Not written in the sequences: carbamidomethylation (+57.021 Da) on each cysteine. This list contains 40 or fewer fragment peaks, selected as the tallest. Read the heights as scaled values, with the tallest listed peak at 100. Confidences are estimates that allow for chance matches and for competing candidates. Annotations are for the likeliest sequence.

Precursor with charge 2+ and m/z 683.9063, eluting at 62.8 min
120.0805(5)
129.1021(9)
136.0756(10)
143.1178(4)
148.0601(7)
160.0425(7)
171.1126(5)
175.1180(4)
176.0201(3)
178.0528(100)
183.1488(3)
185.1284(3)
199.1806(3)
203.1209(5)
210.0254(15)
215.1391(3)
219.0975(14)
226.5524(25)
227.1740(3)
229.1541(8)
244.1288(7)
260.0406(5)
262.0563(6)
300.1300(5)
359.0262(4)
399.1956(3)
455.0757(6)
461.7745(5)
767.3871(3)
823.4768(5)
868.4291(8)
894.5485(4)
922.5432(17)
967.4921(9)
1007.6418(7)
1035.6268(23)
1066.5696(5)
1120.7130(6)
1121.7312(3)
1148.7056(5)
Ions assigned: 148.0601 is y1 | 219.0975 is y2 | 171.1126 is b2 | 823.4768 is b8 | 922.5432 is b9 | 461.7745 is b9^2 | 1035.6268 is b10 | 1148.7056 is b11 | 143.1178 is a2 | 894.5485 is a9 | 1120.7130 is a11
Hits:
  VAQTGRPLVIIAE [99%]
Modifications: none
Calculated monoisotopic mass: 1365.7980 Da
Precursor error: +0.0 ppm
Matched intensity: 25%
Backbone bonds with an ion: 6 of 12
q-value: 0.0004
Source protein: Chaperonin GroEL (groL, A0ABX5QTC8)
Taxon: Fervidobacterium changbaicum
Specificity: one end was not made by the enzyme

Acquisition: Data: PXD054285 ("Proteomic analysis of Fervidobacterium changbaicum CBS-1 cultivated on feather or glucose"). The sample is from Fervidobacterium changbaicum. Comparative shotgun proteomics of the thermophilic bacterium Fervidobacterium changbaicum CBS-1 grown anaerobically on chicken feather or glucose as sole carbon source. Cellular proteome and exoproteome were analysed to find enzymes involved in feather keratin degradation. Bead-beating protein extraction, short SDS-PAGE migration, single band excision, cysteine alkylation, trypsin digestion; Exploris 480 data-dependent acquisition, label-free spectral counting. Conditions of this sample: strain: CBS-1; genome: CP026721. Proteins were cut into peptides with trypsin. Data acquired on Orbitrap Exploris 480.